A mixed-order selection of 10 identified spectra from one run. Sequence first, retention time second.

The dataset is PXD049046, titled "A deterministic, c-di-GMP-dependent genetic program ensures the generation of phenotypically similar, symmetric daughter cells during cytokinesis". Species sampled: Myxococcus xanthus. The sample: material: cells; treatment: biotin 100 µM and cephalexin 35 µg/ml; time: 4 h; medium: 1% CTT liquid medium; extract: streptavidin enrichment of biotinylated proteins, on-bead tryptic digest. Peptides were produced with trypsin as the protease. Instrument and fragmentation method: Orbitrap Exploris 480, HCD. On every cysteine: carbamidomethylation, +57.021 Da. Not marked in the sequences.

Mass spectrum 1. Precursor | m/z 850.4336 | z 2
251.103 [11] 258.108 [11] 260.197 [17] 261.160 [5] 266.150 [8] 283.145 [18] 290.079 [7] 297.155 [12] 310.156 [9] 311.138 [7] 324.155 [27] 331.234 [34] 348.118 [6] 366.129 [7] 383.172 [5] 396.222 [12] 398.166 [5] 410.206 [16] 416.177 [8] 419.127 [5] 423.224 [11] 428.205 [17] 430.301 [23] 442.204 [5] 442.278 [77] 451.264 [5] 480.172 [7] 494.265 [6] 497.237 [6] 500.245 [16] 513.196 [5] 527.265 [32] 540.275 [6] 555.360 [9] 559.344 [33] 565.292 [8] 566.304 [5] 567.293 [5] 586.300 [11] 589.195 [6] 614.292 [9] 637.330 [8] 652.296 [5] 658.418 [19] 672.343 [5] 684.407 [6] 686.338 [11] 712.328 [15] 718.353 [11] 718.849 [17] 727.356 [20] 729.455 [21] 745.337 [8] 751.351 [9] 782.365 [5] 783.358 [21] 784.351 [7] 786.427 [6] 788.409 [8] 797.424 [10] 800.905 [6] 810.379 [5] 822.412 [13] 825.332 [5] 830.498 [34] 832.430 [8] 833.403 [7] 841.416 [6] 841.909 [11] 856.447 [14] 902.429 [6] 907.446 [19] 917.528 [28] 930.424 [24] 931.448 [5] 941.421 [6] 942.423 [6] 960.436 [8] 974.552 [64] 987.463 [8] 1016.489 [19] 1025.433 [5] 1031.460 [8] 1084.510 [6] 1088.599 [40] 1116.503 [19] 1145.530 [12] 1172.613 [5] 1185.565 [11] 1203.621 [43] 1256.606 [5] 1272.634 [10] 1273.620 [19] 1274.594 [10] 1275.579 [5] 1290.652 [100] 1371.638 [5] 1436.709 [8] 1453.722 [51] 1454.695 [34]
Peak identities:
ion	m/z
y2+	260.197
y3+	331.234
y4+	430.301
y5+	559.344
y6+	658.418
y7+	729.455
y8+	830.498
y9+	917.528
y10+	974.552
y11+	1088.599
y12+	1203.621
y13+	1290.652
y14+	1453.722
y14++	727.356
y15++	800.905
b3+	410.206
b4+	497.237
y13-H2O+	1272.634
y13-NH3+	1273.620
y14-NH3+	1436.709
y14-H2O++	718.353
y14-NH3++	718.849
b10-NH3+	1025.433
p-H2O++	841.416
p-NH3++	841.909
YS internal	251.103
FY-CO internal	283.145
FY internal	311.138
YSD-H2O internal	348.118
YSD internal	366.129
YSDN internal	480.172
FYSD internal	513.196
Call: VFYSDNGSTAVEVAIK
ID confidence: 0.99
Retention time: 22.7 min

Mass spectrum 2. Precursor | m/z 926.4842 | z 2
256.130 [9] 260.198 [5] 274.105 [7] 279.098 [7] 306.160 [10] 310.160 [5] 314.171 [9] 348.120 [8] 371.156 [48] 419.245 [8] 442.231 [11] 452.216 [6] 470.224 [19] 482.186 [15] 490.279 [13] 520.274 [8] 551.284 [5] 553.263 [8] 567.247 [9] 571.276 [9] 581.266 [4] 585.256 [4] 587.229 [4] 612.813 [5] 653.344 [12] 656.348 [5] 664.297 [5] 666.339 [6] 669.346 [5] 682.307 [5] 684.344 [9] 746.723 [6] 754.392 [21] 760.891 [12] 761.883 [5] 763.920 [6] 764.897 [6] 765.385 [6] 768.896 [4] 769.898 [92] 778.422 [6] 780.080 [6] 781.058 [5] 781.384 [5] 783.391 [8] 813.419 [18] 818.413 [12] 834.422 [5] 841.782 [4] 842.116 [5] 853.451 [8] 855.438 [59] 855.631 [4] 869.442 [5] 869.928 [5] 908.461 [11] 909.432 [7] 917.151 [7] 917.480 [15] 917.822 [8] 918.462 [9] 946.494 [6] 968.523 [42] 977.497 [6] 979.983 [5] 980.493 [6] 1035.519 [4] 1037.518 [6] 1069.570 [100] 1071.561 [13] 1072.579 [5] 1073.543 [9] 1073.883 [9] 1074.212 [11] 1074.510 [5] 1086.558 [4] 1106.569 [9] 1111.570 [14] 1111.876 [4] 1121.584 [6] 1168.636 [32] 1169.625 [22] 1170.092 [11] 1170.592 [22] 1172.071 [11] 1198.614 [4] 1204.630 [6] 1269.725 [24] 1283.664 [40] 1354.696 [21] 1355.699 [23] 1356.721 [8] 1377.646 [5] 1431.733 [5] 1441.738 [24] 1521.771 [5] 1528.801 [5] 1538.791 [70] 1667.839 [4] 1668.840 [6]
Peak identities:
ion	m/z
y2+	306.160
y3+	419.245
y4+	490.279
y5+	653.344
y6+	754.392
y7+	855.438
y8+	968.523
y9+	1069.570
y10+	1168.636
y11+	1283.664
y12+	1354.696
y13+	1441.738
y14+	1538.791
y14++	769.898
y15+	1667.839
y15++	834.422
b3+	314.171
b8+	783.391
y12-NH3++	669.346
y14-NH3+	1521.771
y14-H2O++	760.891
b6-H2O+	551.284
b8-H2O+	765.385
b15-H2O+	1528.801
p-H2O++	917.480
PSA internal	256.130
SAD internal	274.105
PSAD internal	371.156
PSADV internal	470.224
PSADVT internal	571.276
y12+ isotope	1355.699
y15+ isotope	1668.840
Call: ALEPSADVTLTTYAIMR
ID confidence: 0.90
Retention time: 30.4 min

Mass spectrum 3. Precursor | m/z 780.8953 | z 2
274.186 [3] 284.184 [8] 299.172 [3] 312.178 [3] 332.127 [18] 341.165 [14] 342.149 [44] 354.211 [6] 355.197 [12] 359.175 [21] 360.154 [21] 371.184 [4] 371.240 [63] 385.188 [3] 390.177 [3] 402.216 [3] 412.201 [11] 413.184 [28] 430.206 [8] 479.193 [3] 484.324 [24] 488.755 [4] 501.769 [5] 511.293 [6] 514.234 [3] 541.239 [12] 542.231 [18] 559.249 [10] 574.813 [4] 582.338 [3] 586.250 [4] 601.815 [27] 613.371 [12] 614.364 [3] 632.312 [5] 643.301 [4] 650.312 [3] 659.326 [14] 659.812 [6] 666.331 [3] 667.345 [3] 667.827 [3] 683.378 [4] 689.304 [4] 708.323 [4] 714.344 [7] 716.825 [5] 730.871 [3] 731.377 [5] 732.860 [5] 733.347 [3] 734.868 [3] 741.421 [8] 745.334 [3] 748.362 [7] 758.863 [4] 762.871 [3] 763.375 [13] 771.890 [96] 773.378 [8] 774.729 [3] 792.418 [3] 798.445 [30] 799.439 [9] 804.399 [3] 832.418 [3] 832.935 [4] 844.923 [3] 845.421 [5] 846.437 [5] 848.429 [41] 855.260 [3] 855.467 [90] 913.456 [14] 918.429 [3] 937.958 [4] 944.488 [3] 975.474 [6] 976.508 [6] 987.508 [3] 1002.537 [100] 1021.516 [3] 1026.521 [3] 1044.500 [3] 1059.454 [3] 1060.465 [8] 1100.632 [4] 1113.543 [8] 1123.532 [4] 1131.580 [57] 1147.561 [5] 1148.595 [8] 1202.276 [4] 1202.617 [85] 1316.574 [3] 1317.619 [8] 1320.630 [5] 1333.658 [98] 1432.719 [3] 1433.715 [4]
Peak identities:
ion	m/z
y2+	274.186
y3+	371.240
y4+	484.324
y5+	613.371
y6+	741.421
y7+	798.445
y8+	855.467
y9+	1002.537
y9++	501.769
y10+	1131.580
y11+	1202.617
y11++	601.815
y12+	1333.658
y13+	1432.719
b3+	359.175
b4+	430.206
b5+	559.249
y3-NH3+	354.211
b3-H2O+	341.165
b3-NH3+	342.149
b4-H2O+	412.201
b4-NH3+	413.184
b5-H2O+	541.239
b5-NH3+	542.231
b6-NH3+	689.304
b7-H2O+	745.334
b10-H2O+	1059.454
a4+	402.216
p-H2O++	771.890
MAE internal	332.127
FGGQ internal	390.177
MAEF internal	479.193
y13+ isotope	1433.715
Call: QVMAEFGGQELPVR
ID confidence: 0.99
Retention time: 24.3 min

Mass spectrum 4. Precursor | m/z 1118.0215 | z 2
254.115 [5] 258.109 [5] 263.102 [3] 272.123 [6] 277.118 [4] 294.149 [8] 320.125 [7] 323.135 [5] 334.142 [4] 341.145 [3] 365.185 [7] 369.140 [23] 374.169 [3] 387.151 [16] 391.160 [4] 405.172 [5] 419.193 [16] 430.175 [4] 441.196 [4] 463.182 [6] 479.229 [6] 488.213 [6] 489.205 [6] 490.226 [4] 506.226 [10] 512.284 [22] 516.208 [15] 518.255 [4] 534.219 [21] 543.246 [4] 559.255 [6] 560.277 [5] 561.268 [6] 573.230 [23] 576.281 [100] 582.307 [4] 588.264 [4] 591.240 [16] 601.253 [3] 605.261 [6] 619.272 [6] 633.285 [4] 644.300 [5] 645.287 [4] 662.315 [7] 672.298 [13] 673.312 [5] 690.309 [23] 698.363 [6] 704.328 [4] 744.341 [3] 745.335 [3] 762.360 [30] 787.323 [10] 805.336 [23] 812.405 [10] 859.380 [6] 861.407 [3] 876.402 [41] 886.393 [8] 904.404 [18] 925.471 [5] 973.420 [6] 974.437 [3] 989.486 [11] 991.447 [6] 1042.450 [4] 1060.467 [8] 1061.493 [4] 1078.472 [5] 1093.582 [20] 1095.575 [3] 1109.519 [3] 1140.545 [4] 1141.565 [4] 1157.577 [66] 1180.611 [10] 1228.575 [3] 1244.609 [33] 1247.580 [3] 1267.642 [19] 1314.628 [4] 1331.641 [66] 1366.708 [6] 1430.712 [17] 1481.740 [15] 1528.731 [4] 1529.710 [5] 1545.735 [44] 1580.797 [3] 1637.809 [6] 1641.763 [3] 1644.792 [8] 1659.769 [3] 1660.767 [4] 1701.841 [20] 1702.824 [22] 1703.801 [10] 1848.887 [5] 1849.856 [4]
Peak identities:
ion	m/z
y2+	294.149
y3+	365.185
y4+	479.229
y5+	576.281
y6+	762.360
y7+	876.402
y8+	989.486
y10+	1157.577
y11+	1244.609
y12+	1331.641
y13+	1430.712
y14+	1545.735
y15+	1644.792
y16+	1701.841
y17+	1848.887
b3+	272.123
b4+	387.151
b5+	534.219
b6+	591.240
b7+	690.309
b8+	805.336
b9+	904.404
b11+	1078.472
b16+	1659.769
y2-NH3+	277.118
y5-CH4SO+	512.284
y5-NH3+	559.255
y6-CH4SO+	698.363
y6-NH3+	745.335
y7-CH4SO+	812.405
y7-NH3+	859.380
y10-CH4SO+	1093.582
y10-NH3+	1140.545
y11-CH4SO+	1180.611
y12-CH4SO+	1267.642
y13-CH4SO+	1366.708
y14-CH4SO+	1481.740
y15-CH4SO+	1580.797
b3-H2O+	254.115
b4-H2O+	369.140
b5-H2O+	516.208
b6-H2O+	573.230
b7-H2O+	672.298
b8-H2O+	787.323
b9-H2O+	886.393
b10-H2O+	973.420
b11-H2O+	1060.467
b16-H2O+	1641.763
a5+	506.226
a7+	662.315
p-NH3++	1109.519
AAD internal	258.109
DF internal	263.102
DFG internal	320.125
ADF internal	334.142
ADFG internal	391.160
DFGV internal	419.193
PNAM[Oxidation] internal	430.175
PAINW internal	582.307
b16+ isotope	1660.767
Call: EAADFGVDVSSPAINWPNAM[Oxidation]K
ID confidence: 0.99
Retention time: 28.6 min

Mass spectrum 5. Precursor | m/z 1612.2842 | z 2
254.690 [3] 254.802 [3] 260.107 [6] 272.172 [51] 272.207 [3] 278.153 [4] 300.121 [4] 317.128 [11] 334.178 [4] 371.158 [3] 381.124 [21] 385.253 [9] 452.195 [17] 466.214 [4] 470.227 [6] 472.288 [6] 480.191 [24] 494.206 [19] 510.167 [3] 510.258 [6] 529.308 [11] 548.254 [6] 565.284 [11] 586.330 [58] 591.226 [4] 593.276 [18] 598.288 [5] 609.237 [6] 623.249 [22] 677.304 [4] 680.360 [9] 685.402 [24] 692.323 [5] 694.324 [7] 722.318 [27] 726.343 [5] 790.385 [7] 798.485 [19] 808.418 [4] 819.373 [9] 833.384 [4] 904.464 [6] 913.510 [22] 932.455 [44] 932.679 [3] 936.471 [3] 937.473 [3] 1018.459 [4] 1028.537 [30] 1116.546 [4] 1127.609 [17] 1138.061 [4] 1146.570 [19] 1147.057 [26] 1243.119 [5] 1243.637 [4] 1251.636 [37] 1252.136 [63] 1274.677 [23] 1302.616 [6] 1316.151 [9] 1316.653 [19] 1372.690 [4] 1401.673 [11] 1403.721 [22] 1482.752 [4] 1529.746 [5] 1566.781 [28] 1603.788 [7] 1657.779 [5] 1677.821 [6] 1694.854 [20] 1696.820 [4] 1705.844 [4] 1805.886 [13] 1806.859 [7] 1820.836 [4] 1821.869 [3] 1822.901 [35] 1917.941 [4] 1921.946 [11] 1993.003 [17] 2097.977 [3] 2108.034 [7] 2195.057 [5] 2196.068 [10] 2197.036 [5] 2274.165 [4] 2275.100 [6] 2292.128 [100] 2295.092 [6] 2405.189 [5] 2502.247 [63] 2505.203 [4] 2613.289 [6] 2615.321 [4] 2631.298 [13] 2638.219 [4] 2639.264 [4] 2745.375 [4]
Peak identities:
ion	m/z
y2+	272.172
y3+	385.253
y4+	472.288
y5+	529.308
y6+	586.330
y7+	685.402
y8+	798.485
y9+	913.510
y10+	1028.537
y11+	1127.609
y12+	1274.677
y13+	1403.721
y14+	1566.781
y15+	1694.854
y16+	1822.901
y17+	1921.946
y18+	1993.003
y19+	2108.034
y20+	2195.057
y21+	2292.128
y21++	1146.570
y22+	2405.189
y23+	2502.247
y23++	1251.636
y24+	2631.298
y24++	1316.151
y25++	1372.690
y27++	1482.752
b2+	260.107
b3+	317.128
b4+	480.191
b5+	593.276
b6+	722.318
b7+	819.373
b8+	932.455
b10+	1116.546
b12+	1302.616
b13+	1401.673
b14+	1529.746
b15+	1657.779
b16+	1820.836
b23+	2638.219
y15-NH3+	1677.821
y16-NH3+	1805.886
y21-NH3+	2275.100
y21-NH3++	1138.061
y23-NH3++	1243.119
y24-H2O+	2613.289
a4+	452.195
a5+	565.284
a6+	694.324
a8+	904.464
p-NH3++	1603.788
PSD internal	300.121
GYI internal	334.178
PSDA internal	371.158
CGY internal	381.124
PSDAV internal	470.227
CGYI internal	494.206
PLPSD internal	510.258
PSDAVQ internal	598.288
y23++ isotope	1252.136
y24++ isotope	1316.653
y20+ isotope	2196.068
Call: VCGYIEPLPSDAVQQYEFVDDIVGGSIPR
ID confidence: 0.99
Retention time: 39.8 min

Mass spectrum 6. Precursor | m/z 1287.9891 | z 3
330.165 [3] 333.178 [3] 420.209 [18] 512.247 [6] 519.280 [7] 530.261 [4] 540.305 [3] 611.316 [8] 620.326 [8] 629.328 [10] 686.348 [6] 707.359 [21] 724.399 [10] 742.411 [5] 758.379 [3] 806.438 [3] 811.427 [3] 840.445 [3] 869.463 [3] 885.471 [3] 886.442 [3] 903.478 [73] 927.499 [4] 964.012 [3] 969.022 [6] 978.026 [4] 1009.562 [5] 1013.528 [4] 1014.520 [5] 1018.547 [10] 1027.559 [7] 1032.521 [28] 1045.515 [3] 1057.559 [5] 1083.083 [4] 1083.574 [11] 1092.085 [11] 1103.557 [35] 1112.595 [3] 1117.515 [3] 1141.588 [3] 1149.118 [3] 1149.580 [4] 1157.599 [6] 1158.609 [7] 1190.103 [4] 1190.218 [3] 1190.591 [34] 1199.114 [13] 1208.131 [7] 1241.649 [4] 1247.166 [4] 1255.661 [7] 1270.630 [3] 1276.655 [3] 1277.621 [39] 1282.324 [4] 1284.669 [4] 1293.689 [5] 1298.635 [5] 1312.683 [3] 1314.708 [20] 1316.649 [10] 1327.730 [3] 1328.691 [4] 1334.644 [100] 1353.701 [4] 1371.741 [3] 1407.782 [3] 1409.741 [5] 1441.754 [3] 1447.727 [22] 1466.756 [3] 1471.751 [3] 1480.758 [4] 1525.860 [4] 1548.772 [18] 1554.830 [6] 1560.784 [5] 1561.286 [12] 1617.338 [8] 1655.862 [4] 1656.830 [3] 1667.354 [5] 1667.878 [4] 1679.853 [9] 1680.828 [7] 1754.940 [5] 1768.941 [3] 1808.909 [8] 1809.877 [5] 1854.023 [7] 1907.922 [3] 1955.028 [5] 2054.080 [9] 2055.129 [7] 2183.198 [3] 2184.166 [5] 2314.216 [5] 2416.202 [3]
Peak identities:
ion	m/z
y3+	333.178
y4+	420.209
y5+	519.280
y6+	620.326
y7+	707.359
y8+	806.438
y9+	903.478
y10+	1032.521
y11+	1103.557
y12+	1190.591
y13+	1277.621
y14+	1334.644
y15+	1447.727
y16+	1548.772
y19+	1907.922
y28++	1466.756
y30++	1560.784
y31++	1617.338
b6+	530.261
b7+	629.328
b8+	742.411
b11+	1045.515
b12+	1158.609
b13+	1314.708
b17+	1754.940
b18+	1854.023
b18++	927.499
b19+	1955.028
b19++	978.026
b20+	2054.080
b20++	1027.559
b21+	2183.198
b21++	1092.085
b22+	2314.216
b22++	1157.599
b23++	1208.131
y9-H2O+	885.471
y9-NH3+	886.442
y10-H2O+	1014.520
y14-H2O+	1316.649
b6-H2O+	512.247
b7-H2O+	611.316
b8-H2O+	724.399
b9-H2O+	811.427
b12-NH3+	1141.588
b17-NH3++	869.463
b19-H2O++	969.022
b20-H2O++	1018.547
b21-H2O++	1083.083
b21-NH3++	1083.574
b23-H2O++	1199.114
b24-H2O++	1255.661
b25-NH3++	1284.669
b29-NH3++	1471.751
p-NH3+++	1282.324
TDL internal	330.165
PLTEV internal	540.305
y30++ isotope	1561.286
Call: GTVSGQVLSTDLRPLTEVTVEMTIGSSAEPVSTVSDAK
ID confidence: 0.99
Retention time: 37.1 min

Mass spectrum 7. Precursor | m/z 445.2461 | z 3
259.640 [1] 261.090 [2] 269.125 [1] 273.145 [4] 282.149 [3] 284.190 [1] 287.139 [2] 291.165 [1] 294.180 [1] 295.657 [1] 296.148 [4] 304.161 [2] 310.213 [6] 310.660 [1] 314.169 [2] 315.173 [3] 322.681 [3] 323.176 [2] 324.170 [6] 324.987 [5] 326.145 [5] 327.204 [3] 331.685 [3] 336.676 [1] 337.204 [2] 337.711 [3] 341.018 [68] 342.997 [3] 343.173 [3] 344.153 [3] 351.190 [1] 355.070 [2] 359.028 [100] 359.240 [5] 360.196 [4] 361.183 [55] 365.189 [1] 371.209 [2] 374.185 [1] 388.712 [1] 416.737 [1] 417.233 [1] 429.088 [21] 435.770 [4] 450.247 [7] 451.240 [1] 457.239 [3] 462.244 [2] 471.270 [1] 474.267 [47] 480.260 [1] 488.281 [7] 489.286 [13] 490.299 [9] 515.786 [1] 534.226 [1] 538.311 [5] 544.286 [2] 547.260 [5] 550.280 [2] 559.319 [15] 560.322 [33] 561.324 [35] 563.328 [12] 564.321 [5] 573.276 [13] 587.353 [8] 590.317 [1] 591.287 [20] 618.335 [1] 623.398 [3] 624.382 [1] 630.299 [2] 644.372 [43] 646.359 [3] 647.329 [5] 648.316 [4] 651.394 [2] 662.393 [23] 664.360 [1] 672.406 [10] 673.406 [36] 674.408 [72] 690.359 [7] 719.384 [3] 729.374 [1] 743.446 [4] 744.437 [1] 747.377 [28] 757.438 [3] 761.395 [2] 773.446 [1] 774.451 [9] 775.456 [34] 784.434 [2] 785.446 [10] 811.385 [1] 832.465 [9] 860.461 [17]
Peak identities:
ion	m/z
y2+	304.161
y3+	361.183
y4+	474.267
y5+	587.353
y5++	294.180
y6+	644.372
y7+	743.446
b3+	343.173
b5+	591.287
b5++	296.148
b6+	690.359
b7+	747.377
b8+	860.461
b10++	515.786
y3-NH3+	344.153
y4-NH3+	457.239
b3-NH3+	326.145
b5-H2O+	573.276
b6-H2O++	336.676
b7-H2O+	729.374
b7-H2O++	365.189
a7+	719.384
a8+	832.465
Call: GREFTVGLLGER
ID confidence: 0.99
Likely also present: LTLAELAR/2 at m/z 443.77, with y3+ 359.240, y4+ 488.281, y5+ 559.319, y6+ 672.406, y7+ 773.446
Retention time: 23.5 min

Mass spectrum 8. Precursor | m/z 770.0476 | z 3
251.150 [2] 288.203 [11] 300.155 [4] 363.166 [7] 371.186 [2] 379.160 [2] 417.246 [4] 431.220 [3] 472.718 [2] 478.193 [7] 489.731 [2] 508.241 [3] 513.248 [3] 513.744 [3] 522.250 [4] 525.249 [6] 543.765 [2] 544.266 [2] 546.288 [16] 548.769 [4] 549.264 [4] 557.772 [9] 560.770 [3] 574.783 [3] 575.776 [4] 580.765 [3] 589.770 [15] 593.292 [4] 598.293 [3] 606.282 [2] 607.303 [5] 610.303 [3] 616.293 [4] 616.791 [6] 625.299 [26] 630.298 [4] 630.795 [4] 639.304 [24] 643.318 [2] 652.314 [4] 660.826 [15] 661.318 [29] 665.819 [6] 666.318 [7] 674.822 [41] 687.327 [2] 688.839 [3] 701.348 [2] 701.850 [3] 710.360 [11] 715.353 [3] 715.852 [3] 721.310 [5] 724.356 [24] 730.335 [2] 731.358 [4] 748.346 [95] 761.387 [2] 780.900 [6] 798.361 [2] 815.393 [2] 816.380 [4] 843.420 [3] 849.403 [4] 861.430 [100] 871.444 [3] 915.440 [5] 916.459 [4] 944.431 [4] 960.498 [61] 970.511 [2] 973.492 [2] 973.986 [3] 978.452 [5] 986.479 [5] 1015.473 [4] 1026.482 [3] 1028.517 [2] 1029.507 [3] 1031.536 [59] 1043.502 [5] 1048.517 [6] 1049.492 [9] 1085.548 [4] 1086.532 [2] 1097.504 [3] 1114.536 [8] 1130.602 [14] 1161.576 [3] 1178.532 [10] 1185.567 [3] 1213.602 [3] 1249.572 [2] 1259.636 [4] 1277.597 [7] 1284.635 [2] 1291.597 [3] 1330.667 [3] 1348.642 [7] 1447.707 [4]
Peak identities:
ion	m/z
y2+	288.203
y3+	417.246
y4+	546.288
y5+	661.318
y6+	748.346
y7+	861.430
y7++	431.220
y8+	960.498
y9+	1031.536
y10+	1130.602
y11+	1259.636
y17++	973.492
b3+	363.166
b4+	478.193
b5+	606.282
b6+	721.310
b7+	849.403
b8+	978.452
b8++	489.731
b9+	1049.492
b9++	525.249
b10+	1178.532
b10++	589.770
b11+	1277.597
b11++	639.304
b12+	1348.642
b12++	674.822
b13+	1447.707
b13++	724.356
b14++	780.900
y6-H2O+	730.335
y7-H2O+	843.420
y18-H2O++	1028.517
b10-H2O++	580.765
b11-H2O++	630.298
b11-NH3++	630.795
b12-H2O++	665.819
b13-H2O++	715.353
AEV internal	300.155
b12-H2O++ isotope	666.318
b13-H2O++ isotope	715.852
y17++ isotope	973.986
Call: YAQDKDKEAEVAVISDEELR
ID confidence: 0.99
Retention time: 20.2 min

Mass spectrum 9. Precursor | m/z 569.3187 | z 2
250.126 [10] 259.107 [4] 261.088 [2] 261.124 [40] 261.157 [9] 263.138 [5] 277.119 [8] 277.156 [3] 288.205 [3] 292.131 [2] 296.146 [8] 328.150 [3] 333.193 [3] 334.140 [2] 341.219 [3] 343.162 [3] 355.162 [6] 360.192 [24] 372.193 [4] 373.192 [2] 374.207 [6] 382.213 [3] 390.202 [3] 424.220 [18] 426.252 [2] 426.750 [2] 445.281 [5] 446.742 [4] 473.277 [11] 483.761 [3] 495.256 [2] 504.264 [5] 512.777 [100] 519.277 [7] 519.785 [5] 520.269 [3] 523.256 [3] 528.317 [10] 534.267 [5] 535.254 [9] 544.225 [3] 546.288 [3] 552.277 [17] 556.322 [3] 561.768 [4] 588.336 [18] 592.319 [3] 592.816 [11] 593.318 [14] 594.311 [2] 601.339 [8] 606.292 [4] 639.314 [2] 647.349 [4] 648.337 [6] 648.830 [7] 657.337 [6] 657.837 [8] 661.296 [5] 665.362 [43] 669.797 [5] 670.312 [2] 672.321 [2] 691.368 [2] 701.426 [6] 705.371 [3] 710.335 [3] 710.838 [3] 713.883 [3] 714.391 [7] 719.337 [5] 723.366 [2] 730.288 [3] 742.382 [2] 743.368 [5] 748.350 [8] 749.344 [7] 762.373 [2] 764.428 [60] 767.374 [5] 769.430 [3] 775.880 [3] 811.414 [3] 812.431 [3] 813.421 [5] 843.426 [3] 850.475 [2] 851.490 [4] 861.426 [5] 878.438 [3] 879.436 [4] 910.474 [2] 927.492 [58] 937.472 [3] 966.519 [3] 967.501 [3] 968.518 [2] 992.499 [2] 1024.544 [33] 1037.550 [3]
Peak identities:
ion	m/z
y2+	261.157
y3+	424.220
y4+	552.277
y5+	665.362
y6+	764.428
y7+	927.492
y8+	1024.544
y8++	512.777
b3+	374.207
b4+	473.277
y4-H2O+	534.267
y4-NH3+	535.254
y5-NH3+	648.337
y7-NH3+	910.474
y8-NH3++	504.264
a4+	445.281
PY internal	261.124
YV internal	263.138
QY internal	292.131
VIQ internal	341.219
PYV internal	360.192
Call: IPYVIQYNK
ID confidence: 0.99
Retention time: 20.5 min

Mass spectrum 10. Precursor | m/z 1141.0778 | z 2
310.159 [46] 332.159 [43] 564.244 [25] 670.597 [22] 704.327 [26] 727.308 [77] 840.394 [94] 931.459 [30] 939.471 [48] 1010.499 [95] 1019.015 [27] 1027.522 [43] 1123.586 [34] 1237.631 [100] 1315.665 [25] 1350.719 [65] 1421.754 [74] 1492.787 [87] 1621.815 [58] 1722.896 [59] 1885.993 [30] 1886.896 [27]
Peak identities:
ion	m/z
y5+	564.244
y6+	727.308
y7+	840.394
y8+	939.471
y9+	1010.499
y10+	1123.586
y11+	1237.631
y12+	1350.719
y13+	1421.754
y14+	1492.787
y15+	1621.815
y16+	1722.896
y19++	1027.522
b9+	931.459
y19-NH3++	1019.015
PAY internal	332.159
Call: LNPAYTEAALNLAVIYNDMGK
ID confidence: 0.99
Retention time: 40.0 min